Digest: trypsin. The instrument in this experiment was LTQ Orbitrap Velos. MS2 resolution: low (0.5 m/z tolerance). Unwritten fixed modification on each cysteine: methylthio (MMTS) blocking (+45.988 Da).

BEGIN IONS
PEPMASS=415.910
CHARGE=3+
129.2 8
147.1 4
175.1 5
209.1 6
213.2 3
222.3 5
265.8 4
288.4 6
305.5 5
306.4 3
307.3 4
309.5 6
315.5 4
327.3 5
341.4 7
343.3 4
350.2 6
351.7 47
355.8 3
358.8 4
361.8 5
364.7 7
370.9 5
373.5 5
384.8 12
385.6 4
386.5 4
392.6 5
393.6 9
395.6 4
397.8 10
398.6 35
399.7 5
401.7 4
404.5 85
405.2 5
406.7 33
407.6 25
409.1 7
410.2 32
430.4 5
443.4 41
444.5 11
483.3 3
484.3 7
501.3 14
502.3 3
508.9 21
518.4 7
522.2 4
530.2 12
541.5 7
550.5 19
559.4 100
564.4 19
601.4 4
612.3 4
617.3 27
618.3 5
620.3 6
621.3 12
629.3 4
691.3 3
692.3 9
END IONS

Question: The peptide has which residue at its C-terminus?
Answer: Lysine (K).

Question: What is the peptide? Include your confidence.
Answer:
* KTTVAQSSPAKK | confident

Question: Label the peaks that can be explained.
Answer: 147.1 = y1 | 443.4 = y4 | 530.2 = y5 | 617.3 = y6 | 508.9 = y10++ | 559.4 = y11++ | 501.3 = b5 | 629.3 = b6 | 129.2 = y1-H2O or y2-H2O++ | 550.5 = b11++ or y11-H2O++ | 410.2 = p-H2O+++ | 444.5 = y4 iso1 | 502.3 = b5 iso1 | 618.3 = y6 iso1

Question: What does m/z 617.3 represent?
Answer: m/z 617.3 is labelled y6, which refers to the last 6 residues (SSPAKK), charge 1+.

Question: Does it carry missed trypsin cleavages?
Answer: 2 missed, following K1 and K11.

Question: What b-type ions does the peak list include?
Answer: b5 and b6.